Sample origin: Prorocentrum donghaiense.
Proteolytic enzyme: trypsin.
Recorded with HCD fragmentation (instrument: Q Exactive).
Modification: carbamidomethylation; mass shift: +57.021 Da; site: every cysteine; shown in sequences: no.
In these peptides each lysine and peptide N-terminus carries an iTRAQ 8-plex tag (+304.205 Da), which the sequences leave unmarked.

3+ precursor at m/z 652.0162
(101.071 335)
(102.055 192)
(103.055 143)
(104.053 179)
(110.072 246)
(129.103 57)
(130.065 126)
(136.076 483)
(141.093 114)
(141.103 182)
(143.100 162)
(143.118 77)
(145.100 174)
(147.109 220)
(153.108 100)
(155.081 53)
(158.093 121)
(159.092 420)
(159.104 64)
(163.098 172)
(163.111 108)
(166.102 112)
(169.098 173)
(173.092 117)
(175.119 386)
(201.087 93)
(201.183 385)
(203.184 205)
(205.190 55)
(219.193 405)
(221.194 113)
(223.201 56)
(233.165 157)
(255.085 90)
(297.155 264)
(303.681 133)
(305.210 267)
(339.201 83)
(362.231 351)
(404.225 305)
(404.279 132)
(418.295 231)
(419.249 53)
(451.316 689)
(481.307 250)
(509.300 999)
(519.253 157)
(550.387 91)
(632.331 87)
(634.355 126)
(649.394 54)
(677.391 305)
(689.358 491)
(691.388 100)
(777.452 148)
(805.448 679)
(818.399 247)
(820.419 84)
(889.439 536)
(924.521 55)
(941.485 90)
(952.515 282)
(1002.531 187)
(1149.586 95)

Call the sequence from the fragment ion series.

The precursor, m/z 652.0162 with charge state 3+, has neutral mass 1953.027 Da.

In the y series, reading runs from the C-terminus and begins at water plus a proton (19.018):
y1 175.119: +156.101 = R
y3 404.225: +229.106 = possibly Q + T (order not shown)
y4 519.253: +115.028 = D
y5 632.331: +113.078 = L/I
y6 689.358: +57.027 = G
y7 818.399: +129.041 = E
y8 889.439: +71.040 = A
y9 1002.531: +113.092 = L/I
y10 1149.586: +147.055 = F
The gap from the last y ion to the whole peptide (MH+) is 804.45, which corresponds to a gap, left open

Stepping through the b ions from the N-terminus, beginning from a proton (1.007):
b1 362.231: +361.224 = G with the terminal +304.21
b2 509.300: +147.069 = F
b4 677.391: +168.091 = possibly A + P (order not shown)
b5 805.448: +128.057 = Q
b6 952.515: +147.067 = F

These singly charged ions give only part of the sequence: GF(168.091 Da)QFLAEGLD(229.106 Da)R. L is written for L/I.

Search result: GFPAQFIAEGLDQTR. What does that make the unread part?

PA accounts for the 168.091 gap (calc. 168.090).
QT accounts for the 229.106 gap (calc. 229.106).
The peptide's calculated mass is 1953.026 Da.

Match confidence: 99%
Peak identities: 509.300 b2+, 805.448 b5+, 889.439 y8+, 689.358 y6+, 175.119 y1+, 362.231 b1+, 101.071 Q immonium, 677.391 b4+, 404.225 y3+, 952.515 b6+, 305.210 tag ion, 297.155 internal PAQ, 481.307 a2+, 818.399 y7+, 102.055 E immonium, 1002.531 y9+, 141.103 internal PA-CO, 169.098 internal PA, 519.253 y4+, 777.452 a5+, 158.093 y1-NH3+, 173.092 internal AE-CO, 1149.586 y10+, 201.087 internal AE, 632.331 y5+, 924.521 a6+, 649.394 a4+